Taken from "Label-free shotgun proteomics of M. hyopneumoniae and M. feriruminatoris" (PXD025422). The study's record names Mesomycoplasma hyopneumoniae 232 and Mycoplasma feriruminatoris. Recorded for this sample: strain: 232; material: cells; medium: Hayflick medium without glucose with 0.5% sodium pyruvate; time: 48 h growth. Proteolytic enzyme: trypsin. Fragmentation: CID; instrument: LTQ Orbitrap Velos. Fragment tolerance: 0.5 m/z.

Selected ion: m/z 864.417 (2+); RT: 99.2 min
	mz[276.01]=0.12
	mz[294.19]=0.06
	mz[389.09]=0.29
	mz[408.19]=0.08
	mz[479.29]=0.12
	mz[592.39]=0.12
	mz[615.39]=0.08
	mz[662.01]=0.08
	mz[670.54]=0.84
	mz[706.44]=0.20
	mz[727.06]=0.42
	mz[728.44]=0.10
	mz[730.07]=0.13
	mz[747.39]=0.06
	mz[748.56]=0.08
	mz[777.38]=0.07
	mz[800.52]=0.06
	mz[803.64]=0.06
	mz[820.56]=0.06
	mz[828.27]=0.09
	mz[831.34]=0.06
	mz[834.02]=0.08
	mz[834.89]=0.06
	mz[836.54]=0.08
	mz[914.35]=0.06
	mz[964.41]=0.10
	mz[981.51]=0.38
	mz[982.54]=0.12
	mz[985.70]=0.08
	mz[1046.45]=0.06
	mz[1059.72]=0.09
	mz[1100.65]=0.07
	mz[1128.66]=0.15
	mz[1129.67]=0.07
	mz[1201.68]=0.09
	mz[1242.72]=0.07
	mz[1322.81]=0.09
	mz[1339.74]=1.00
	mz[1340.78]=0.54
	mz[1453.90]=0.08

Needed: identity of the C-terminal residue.
Lysine [K].

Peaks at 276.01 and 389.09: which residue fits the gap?
The interval measures 113.08 and matches leucine or isoleucine (L/I), residue mass 113.08.

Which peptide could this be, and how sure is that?
1. C[Carbamidomethyl]DLPNFQFNLANFK (99%)

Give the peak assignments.
b2	276.01
y2	294.19
b3	389.09
y3	408.19
y4	479.29
y5	592.39
y11^2	670.54
y6	706.44
y12^2	727.06
b6	747.39
y7-NH3	836.54
y8	981.51
y8 isotope	982.54
y9	1128.66
y9 isotope	1129.67
y10	1242.72
y11	1339.74
y11 isotope	1340.78

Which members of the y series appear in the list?
y2, y3, y4, y5, y6, y8, y9, y10, y11 and y12.

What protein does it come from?
GTPase Obg (obg, Q602A7, Mesomycoplasma hyopneumoniae), residues 280 to 293.

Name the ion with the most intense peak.
m/z 1339.74 is assigned as y11, that is, the last 11 residues (PNFQFNLANFK), charge 1+.